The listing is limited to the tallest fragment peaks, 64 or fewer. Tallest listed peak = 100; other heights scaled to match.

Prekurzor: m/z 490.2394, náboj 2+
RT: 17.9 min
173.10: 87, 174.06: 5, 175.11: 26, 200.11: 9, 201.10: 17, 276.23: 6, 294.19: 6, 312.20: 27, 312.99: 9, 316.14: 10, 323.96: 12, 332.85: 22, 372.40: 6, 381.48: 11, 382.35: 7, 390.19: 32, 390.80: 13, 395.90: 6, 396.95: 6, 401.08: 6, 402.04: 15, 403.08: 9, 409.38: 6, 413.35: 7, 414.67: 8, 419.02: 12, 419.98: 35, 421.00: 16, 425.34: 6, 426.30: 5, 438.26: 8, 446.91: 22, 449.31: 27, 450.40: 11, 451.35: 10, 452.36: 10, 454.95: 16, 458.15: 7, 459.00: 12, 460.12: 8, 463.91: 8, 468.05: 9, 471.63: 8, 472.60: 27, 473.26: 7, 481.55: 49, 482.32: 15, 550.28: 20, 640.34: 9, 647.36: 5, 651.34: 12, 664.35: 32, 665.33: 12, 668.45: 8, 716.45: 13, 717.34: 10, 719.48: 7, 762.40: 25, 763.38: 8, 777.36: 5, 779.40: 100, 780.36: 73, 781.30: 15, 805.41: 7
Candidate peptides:
1. SLDNTHHR [99%]
Modifications: none | Formula: C39H62N16O14 | Calculated monoisotopic mass: 978.4631 Da | Precursor error: +1.1 ppm | Bond coverage: 7 of 7
Assigned peaks: 173.10 a2; 175.11 y1; 201.10 b2; 294.19 y2-H2O; 312.20 y2; 316.14 b3; 332.85 y5(2+); 390.19 y6(2+); 446.91 y7(2+); 449.31 y3; 450.40 y3 M+1; 481.55 precursor-H2O(2+); 550.28 y4; 640.34 a6; 647.36 y5-NH3; 651.34 b6-NH3; 664.35 y5; 665.33 y5 M+1; 668.45 b6; 777.36 a7; 779.40 y6; 805.41 b7

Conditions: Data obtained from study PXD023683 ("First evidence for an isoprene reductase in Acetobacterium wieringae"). The sample was digested using trypsin. Spectra were recorded on Orbitrap Fusion Lumos using HCD fragmentation. Fragments were measured at unit resolution, so match them within 0.5 m/z.